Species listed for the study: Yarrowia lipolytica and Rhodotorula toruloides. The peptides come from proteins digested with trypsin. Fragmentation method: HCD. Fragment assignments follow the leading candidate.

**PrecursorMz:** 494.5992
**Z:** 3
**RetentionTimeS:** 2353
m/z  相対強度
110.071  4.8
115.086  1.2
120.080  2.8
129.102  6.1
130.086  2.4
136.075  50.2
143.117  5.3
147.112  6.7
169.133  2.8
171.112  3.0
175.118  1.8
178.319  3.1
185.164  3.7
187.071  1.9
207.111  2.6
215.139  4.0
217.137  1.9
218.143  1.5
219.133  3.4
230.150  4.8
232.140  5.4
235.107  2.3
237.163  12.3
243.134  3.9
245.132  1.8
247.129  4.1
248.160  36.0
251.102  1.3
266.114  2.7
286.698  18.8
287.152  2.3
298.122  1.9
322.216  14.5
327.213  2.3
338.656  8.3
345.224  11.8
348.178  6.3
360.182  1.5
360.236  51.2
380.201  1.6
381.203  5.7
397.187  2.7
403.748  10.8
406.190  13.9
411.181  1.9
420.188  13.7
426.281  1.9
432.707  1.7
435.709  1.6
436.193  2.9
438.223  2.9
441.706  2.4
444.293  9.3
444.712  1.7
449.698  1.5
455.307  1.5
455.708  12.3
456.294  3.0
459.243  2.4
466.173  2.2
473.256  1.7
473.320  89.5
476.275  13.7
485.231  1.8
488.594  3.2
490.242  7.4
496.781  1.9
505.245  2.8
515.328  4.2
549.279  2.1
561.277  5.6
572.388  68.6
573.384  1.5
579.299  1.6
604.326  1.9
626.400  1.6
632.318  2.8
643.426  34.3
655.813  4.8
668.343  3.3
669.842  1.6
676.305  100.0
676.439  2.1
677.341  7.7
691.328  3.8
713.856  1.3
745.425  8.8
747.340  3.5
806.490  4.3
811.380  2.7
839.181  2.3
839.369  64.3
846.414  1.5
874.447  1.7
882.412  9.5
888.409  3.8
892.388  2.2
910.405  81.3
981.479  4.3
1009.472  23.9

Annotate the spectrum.
- 676.305: b6
- 473.320: y4
- 910.405: b8
- 572.388: y5
- 839.369: b7
- 360.236: y3
- 136.075: immonium Y
- 643.426: y6
- 1009.472: b9
- 286.698: y5^2+
- 322.216: y6^2+
- 420.188: b7^2+
- 237.163: y4^2+
- 455.708: b8^2+
- 403.748: y7^2+
- 882.412: a8
- 338.656: b6^2+
- 490.242: b4
- 147.112: y1
- 129.102: y1-18
- 561.277: b5
- 143.117: int. AV-28
- 981.479: a9
- 806.490: y7
- 668.343: b12^2+
- 488.594: precursor-18^3+
- 171.112: int. AV
- 456.294: y4-17
- 505.245: b9^2+
- 120.080: immonium F
- 207.111: int. YA-28
- 130.086: y1-17
- 287.152: b2-17
- 235.107: int. YA
- 327.213: int. LGR
- 892.388: b8-18
- 496.781: y9^2+
- 411.181: b7-18^2+
- 187.071: int. AD
- 426.281: int. VLGR
- 626.400: y6-17
- 455.307: y4-18

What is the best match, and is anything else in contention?
* FRADADYAVLGRK (very strong, 99%)

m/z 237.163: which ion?
The signal at m/z 237.163 is annotated y4^2+: the last 4 residues (LGRK), charge 2+.

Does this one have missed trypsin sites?
2 skipped, after R2 and R12.

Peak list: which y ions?
y1, y3, y4, y5, y6, y7 and y9.